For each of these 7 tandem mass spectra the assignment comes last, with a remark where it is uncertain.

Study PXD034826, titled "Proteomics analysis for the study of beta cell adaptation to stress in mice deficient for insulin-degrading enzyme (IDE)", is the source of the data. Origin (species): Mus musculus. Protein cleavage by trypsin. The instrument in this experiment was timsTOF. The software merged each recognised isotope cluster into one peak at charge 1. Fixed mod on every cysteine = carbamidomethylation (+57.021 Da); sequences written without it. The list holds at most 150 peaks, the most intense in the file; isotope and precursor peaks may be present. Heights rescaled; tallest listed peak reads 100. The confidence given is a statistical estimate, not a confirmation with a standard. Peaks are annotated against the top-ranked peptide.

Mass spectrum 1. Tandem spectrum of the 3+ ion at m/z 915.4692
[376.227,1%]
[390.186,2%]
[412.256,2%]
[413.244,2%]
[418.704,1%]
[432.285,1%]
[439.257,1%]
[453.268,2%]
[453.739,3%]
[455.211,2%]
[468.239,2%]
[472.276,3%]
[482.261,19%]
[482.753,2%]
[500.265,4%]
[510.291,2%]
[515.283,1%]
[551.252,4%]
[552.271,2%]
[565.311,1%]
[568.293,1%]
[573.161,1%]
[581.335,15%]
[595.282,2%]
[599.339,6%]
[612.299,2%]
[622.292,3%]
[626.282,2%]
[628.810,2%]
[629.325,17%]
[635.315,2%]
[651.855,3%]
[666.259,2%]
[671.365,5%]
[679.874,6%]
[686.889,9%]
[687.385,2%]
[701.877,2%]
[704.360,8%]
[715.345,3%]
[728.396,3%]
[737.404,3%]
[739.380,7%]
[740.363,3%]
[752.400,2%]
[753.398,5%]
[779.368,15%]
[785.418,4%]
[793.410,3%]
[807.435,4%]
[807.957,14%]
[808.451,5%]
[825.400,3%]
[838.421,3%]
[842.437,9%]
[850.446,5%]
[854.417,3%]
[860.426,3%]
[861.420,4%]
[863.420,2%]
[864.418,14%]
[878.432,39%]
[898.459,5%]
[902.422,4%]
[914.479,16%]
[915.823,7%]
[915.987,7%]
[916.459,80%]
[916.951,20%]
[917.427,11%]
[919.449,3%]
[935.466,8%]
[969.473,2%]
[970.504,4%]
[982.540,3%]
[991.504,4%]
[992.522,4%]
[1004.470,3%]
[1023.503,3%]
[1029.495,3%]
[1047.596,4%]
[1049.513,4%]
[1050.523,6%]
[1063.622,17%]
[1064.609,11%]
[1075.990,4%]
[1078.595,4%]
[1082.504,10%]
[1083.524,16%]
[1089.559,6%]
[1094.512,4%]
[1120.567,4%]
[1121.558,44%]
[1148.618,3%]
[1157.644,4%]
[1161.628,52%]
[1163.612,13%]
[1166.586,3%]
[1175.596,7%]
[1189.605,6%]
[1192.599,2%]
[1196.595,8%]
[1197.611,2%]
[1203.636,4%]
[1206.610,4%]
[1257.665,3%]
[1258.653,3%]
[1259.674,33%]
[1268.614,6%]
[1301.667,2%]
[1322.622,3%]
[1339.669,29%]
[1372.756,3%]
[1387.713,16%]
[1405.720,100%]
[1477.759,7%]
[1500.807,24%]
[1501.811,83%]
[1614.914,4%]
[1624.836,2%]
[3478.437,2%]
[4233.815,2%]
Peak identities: no ion series assigned
First choice: no confident match

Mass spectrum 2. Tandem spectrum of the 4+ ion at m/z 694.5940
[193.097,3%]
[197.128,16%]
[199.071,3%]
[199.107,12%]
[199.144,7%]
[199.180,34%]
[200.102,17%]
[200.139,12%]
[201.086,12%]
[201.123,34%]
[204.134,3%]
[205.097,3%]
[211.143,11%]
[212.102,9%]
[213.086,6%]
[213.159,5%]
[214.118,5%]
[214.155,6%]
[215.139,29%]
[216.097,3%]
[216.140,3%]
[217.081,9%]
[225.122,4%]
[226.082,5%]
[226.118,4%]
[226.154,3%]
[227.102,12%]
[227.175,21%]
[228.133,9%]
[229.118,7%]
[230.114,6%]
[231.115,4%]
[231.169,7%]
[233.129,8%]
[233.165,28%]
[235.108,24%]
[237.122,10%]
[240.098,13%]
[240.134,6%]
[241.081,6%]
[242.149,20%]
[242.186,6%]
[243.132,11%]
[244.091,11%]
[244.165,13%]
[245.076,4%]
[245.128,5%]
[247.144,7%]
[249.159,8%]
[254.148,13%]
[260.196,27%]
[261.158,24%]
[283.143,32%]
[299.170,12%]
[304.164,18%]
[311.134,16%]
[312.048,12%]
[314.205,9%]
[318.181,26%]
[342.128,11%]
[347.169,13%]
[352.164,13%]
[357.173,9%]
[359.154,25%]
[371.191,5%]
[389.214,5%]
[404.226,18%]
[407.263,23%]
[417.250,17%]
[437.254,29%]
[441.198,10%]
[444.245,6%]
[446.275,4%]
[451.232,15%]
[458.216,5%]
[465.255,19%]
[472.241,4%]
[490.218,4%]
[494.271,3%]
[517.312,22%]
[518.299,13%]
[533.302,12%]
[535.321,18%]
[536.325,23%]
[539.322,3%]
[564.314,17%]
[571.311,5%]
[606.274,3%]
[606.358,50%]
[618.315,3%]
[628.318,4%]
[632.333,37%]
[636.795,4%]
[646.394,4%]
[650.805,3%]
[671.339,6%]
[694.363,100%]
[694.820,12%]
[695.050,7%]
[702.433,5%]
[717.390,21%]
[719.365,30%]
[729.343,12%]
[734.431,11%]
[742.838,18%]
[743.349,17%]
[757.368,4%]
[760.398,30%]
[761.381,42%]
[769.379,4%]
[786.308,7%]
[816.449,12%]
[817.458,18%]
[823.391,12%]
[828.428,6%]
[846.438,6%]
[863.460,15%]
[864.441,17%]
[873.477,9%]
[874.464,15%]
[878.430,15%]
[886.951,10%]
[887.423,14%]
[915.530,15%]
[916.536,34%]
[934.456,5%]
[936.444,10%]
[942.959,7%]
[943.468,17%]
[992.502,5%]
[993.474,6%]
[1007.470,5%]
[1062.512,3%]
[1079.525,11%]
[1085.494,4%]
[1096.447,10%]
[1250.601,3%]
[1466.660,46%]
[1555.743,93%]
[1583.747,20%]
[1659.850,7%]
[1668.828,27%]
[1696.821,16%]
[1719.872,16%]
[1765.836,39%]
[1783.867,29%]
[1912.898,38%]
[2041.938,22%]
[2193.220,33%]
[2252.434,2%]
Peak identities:
* 260.196 = y2 +LK
* 407.263 = y3 +F
* 204.134 = y3++
* 535.321 = y4 +Q
* 606.358 = y5 +A
* 863.460 = y7 +EQ
* 992.502 = y8 +E
* 1079.525 = y9 +S
* 299.170 = b3 +GQL
* 1583.747 = b14
* 1696.821 = b15 +L
* 1783.867 = b16 +S
* 1912.898 = b17 +E
* 2041.938 = b18 +E
* 242.186 = y2-H2O
* 517.312 = y4-H2O
* 518.299 = y4-NH3
* 717.390 = y6-NH3
* 846.438 = y7-NH3
* 1062.512 = y9-NH3
* 1466.660 = b13-H2O
* 1765.836 = b16-H2O
* 1555.743 = a14
* 1668.828 = a15
* 347.169 = internal AQF
* 389.214 = internal QFL
First choice: GQLTIDQVFPYPSVLSEEQAQFLK plus a calcium ion in place of two protons (+37.947 Da), site not determined
Posterior probability: 40%

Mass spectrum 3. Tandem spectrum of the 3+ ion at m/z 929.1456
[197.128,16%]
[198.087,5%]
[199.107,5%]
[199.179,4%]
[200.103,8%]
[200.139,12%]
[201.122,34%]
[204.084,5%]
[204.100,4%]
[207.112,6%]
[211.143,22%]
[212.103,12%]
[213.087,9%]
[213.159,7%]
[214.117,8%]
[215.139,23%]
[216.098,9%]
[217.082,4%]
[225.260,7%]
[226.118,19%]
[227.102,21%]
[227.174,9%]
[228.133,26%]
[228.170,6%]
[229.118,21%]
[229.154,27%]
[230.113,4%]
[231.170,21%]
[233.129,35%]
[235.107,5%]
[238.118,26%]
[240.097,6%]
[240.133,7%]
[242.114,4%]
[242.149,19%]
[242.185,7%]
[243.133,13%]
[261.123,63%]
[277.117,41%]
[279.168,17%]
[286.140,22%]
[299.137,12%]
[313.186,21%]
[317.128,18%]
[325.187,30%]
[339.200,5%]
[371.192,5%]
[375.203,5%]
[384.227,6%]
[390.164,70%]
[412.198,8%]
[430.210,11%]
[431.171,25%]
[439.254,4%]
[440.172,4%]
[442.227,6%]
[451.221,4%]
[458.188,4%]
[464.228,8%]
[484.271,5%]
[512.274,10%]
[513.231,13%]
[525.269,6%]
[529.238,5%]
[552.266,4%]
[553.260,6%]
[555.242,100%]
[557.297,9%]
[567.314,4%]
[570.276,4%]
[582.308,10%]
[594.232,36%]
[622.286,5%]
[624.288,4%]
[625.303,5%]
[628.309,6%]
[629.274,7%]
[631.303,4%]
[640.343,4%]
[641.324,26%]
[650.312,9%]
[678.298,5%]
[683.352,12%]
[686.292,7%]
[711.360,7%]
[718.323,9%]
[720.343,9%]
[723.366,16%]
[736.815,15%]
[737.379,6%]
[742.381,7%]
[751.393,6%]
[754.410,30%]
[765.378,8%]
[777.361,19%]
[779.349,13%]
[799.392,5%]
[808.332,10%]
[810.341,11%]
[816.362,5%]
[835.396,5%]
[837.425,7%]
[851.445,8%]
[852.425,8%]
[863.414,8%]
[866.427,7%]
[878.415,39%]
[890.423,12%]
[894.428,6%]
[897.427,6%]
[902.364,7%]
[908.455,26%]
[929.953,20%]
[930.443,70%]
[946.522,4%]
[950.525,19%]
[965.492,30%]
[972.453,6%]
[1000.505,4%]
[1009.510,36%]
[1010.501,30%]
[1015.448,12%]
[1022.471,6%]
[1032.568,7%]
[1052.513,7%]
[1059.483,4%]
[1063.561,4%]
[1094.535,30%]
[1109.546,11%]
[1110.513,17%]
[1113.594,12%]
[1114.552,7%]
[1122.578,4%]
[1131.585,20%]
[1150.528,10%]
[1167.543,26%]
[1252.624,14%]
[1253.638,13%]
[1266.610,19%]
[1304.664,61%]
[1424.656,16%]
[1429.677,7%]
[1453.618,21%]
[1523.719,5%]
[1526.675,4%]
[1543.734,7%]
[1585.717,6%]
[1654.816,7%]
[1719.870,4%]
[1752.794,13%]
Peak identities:
* 231.170 = y2 +VL
* 683.352 = y5 +HWE
* 851.445 = y7 +PA
* 908.455 = y8 +G
* 1009.510 = y9 +T
* 1252.624 = y12 +GSV
* 1654.816 = y16
* 313.186 = b3 +LAQ
* 384.227 = b4 +A
* 512.274 = b6 +GA
* 641.324 = b7 +E
* 754.410 = b8 +I
* 1131.585 = b11 +LTY
* 213.159 = y2-H2O
* 624.288 = b7-NH3
* 737.379 = b8-NH3
* 950.525 = b10-H2O
* 1113.594 = b11-H2O
* 1253.638 = y12 M+1
First choice: LAQAGAEILTYPSAFGSVTGPAHWEVL
Posterior probability: 90%

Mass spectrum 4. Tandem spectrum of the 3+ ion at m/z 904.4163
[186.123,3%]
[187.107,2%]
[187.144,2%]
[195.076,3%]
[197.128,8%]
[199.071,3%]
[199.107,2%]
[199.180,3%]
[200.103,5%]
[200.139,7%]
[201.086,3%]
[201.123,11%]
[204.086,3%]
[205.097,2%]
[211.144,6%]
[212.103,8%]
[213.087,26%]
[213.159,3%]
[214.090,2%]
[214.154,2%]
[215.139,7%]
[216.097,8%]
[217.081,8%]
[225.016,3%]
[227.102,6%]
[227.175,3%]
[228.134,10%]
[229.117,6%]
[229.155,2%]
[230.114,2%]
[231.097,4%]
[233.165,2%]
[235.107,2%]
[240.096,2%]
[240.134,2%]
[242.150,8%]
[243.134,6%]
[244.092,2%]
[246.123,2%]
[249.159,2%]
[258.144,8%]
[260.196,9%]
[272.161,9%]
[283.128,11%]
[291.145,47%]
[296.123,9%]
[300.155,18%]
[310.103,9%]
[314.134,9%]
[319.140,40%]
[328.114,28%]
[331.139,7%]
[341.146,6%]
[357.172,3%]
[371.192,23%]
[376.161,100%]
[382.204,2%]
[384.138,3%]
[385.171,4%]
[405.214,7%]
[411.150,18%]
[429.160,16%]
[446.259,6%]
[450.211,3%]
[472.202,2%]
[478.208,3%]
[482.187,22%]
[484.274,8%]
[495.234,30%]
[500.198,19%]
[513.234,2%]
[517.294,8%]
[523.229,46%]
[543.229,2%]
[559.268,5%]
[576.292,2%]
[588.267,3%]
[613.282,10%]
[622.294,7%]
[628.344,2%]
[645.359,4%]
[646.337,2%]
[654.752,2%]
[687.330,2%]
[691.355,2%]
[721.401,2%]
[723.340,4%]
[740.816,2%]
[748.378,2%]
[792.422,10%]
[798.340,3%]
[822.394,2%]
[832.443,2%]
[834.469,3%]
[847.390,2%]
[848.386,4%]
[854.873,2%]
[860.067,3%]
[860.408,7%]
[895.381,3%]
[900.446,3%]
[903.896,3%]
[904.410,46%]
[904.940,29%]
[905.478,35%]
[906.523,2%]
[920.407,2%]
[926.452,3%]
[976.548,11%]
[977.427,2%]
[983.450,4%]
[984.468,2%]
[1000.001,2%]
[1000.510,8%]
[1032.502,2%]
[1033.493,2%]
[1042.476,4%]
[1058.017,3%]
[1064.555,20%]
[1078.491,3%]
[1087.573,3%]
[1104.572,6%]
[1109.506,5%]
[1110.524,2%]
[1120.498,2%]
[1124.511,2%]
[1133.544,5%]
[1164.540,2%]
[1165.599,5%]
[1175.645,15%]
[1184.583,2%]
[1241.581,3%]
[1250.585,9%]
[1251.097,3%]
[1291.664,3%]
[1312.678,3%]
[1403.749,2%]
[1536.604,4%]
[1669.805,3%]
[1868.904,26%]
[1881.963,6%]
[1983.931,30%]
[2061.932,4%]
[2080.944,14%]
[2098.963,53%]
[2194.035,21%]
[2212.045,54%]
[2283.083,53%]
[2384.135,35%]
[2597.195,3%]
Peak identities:
* 260.196 = y2 +LK
* 446.259 = y4 +GE
* 517.294 = y5 +A
* 645.359 = y6 +Q
* 792.422 = y7 +F
* 976.548 = y9 +AL
* 1175.645 = y11 +AQ
* 1403.749 = y13 +LD
* 1669.805 = y15 +VE(ca)
* 1868.904 = y17 +AQ
* 1983.931 = y18 +D
* 2098.963 = y19 +D
* 2212.045 = y20 +I
* 2283.083 = y21 +A
* 2384.135 = y22 +T
* 213.087 = b2 +DP
* 328.114 = b3 +D
* 429.160 = b4 +T
* 500.198 = b5 +A
* 613.282 = b6 +I
* 1536.604 = b14
* 1087.573 = y10-NH3
* 926.452 = y17-NH3++
* 983.450 = y18-H2O++
* 2080.944 = y19-H2O
* 2194.035 = y20-H2O
* 1133.544 = y21-NH3++
* 1241.581 = y23-NH3++
* 195.076 = b2-H2O
* 310.103 = b3-H2O
* 411.150 = b4-H2O
* 482.187 = b5-H2O
* 472.202 = a5
* 199.071 = internal DT-H2O
* 200.103 = internal AQ
* 200.139 = internal QV-CO
* 201.123 = internal ID-CO
* 215.139 = internal EL-CO
* 217.081 = internal DT
* 228.134 = internal QV
* 229.117 = internal ID
* 243.134 = internal EL
* 296.123 = internal PDT-H2O
* 300.155 = internal AID
* 314.134 = internal PDT
* 371.192 = internal AGEL
* 385.171 = internal PDTA
* 214.090 = b2 M+1
First choice: DPDTAIDDAQVELDAQALFQAGELK plus a calcium ion in place of two protons (+37.947 Da), site not determined
Posterior probability: 90%

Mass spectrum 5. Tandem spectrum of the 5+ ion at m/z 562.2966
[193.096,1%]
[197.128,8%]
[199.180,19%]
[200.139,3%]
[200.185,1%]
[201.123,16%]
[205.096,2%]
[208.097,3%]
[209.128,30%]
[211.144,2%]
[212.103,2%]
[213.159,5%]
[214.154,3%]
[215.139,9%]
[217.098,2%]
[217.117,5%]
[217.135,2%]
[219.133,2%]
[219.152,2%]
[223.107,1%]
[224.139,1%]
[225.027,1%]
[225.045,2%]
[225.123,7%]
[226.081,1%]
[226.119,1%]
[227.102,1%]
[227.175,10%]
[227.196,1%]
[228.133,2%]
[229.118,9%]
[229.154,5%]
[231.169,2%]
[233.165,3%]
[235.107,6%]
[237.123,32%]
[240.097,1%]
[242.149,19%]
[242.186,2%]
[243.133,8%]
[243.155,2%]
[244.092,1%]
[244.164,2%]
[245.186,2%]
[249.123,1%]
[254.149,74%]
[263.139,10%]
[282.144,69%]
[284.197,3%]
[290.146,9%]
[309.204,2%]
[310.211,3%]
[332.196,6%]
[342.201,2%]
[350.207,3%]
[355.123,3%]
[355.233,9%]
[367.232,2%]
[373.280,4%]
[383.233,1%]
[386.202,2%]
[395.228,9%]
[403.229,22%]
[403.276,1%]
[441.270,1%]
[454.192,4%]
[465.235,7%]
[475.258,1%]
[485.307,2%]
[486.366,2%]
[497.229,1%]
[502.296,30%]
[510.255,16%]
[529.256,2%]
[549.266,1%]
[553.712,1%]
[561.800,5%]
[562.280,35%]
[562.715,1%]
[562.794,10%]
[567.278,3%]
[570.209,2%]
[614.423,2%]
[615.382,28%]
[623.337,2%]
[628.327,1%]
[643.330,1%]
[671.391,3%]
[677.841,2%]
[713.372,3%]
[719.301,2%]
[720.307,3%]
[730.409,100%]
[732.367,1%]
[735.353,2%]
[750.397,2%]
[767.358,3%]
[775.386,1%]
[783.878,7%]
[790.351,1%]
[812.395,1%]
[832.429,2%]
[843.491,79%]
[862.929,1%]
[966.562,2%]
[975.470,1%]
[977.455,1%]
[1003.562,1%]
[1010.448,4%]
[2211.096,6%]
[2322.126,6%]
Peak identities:
* 373.280 = y3 +LIK
* 486.366 = y4 +I
* 614.423 = y5 +Q
* 2211.096 = y18
* 242.149 = b2 +LQ
* 355.233 = b3 +L
* 812.395 = b20+++
* 242.186 = y2-H2O
* 975.470 = y16-NH3++
* 224.139 = b2-H2O
* 225.123 = b2-NH3
* 214.154 = a2
* 243.155 = b2 M+1
First choice: LQLLEPFDKWDGKDLEDLQILIK with a calcium ion in place of two protons (+37.947 Da); the site is not settled
Posterior probability: 40%

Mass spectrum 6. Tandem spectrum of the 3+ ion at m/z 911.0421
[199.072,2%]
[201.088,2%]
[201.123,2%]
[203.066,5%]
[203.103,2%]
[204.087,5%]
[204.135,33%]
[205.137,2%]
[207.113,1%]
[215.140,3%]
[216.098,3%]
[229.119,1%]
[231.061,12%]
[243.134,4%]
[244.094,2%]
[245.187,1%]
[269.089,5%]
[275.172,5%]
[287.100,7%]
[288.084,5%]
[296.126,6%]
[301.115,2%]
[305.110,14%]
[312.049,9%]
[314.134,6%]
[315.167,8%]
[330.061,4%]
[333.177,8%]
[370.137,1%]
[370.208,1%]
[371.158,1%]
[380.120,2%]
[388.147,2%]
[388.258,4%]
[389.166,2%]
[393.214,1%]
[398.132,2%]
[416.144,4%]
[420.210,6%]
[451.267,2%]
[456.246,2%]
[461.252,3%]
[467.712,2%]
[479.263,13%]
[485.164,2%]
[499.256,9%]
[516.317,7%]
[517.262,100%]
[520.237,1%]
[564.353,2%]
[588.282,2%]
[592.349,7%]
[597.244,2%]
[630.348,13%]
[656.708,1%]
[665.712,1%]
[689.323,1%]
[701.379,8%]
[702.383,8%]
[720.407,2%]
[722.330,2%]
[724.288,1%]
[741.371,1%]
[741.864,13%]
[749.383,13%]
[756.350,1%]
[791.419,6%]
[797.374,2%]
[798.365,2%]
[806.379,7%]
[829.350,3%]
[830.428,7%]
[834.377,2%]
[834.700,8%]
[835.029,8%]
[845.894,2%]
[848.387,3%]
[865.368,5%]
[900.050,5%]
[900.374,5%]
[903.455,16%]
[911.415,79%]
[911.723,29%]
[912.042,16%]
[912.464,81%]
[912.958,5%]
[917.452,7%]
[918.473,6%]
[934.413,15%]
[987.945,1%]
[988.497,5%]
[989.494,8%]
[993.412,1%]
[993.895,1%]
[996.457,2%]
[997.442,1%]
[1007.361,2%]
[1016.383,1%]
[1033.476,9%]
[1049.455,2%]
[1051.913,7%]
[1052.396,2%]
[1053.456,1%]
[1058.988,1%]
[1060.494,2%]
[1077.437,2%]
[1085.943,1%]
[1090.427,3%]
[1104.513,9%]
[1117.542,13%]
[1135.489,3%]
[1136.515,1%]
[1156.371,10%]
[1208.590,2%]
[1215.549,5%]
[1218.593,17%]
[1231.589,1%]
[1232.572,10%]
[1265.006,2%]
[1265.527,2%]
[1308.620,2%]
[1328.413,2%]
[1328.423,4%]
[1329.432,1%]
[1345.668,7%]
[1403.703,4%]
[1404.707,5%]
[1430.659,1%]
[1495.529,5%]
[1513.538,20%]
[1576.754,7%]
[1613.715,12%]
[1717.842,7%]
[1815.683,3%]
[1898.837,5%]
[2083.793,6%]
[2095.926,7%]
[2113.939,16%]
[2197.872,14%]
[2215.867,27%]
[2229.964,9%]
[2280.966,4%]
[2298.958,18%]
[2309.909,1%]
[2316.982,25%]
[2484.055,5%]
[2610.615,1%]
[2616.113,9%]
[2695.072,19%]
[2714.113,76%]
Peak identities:
* 204.135 = y2 +GK
* 333.177 = y3 +E
* 420.210 = y4 +S
* 517.262 = y5 +P
* 630.348 = y6 +L
* 701.379 = y7 +A
* 830.428 = y8 +E
* 917.452 = y9 +S
* 988.497 = y10 +A
* 1117.542 = y11 +E
* 1218.593 = y12 +T
* 1403.703 = y14 +GK
* 1613.715 = y16 +GD(ca)
* 1898.837 = y19 +AVD
* 2113.939 = y21 +SQ
* 2616.113 = y26
* 231.061 = b2 +DD
* 288.084 = b3 +G
* 416.144 = b4 +Q
* 1328.423 = b13
* 1513.538 = b15 +GK
* 315.167 = y3-H2O
* 499.256 = y5-H2O
* 2095.926 = y21-H2O
* 2298.958 = y23-NH3
* 2484.055 = y25-NH3
* 398.132 = b4-H2O
* 485.164 = b5-H2O
* 1495.529 = b15-H2O
* 1007.361 = b20-NH3++
* 203.066 = a2
* 388.147 = a4
* 201.088 = internal EA
* 216.098 = internal QS
* 296.126 = internal PSE-H2O
* 301.115 = internal DGQ
* 314.134 = internal PSE
* 371.158 = internal PSEG
* 389.166 = internal TEAS
* 205.137 = y2 M+1
* 1329.432 = b13 M+1
* 1404.707 = y14 M+1
First choice: DDGQSDSQAVDGDGKTEASEALPSEGK with a calcium ion in place of two protons (+37.947 Da); the site is not settled
Posterior probability: 90%

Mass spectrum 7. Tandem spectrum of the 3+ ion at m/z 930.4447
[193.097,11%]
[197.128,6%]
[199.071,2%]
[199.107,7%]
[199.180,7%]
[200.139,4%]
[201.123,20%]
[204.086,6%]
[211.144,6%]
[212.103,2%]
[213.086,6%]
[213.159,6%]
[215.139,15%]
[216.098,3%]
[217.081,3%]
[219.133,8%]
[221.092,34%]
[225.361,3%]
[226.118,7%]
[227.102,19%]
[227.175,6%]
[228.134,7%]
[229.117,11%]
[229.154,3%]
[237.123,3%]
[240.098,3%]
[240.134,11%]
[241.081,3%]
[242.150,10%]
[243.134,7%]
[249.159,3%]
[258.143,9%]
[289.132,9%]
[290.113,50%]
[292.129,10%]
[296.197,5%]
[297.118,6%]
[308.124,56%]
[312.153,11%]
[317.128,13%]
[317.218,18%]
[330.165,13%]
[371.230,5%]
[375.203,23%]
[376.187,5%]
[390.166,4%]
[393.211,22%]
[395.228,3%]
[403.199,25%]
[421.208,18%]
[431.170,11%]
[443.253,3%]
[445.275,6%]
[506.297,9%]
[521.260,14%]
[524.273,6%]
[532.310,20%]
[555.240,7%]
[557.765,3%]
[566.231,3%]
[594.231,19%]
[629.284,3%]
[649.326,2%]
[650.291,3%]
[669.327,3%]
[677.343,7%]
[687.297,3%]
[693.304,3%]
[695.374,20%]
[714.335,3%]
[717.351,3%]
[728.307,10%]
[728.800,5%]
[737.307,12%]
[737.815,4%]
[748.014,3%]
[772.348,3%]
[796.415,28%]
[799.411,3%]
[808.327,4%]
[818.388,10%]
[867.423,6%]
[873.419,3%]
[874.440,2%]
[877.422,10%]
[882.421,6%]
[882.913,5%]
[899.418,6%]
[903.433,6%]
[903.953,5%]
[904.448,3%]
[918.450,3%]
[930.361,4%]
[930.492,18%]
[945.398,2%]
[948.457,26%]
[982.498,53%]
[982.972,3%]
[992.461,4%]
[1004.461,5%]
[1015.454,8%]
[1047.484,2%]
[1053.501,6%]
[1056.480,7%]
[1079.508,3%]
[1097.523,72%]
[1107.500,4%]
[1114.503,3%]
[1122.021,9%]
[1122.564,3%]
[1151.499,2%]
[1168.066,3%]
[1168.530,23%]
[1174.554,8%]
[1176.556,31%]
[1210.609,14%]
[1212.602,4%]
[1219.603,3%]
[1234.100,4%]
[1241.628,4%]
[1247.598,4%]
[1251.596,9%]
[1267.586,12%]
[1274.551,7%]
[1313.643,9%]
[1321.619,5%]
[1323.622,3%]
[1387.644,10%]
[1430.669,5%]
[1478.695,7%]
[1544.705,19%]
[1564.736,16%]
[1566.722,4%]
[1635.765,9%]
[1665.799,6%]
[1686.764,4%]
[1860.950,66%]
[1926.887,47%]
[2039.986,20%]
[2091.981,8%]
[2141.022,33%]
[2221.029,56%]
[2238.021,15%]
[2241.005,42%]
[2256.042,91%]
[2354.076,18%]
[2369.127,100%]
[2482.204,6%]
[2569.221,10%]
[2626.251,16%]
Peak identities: no ion series assigned
First choice: no reliable match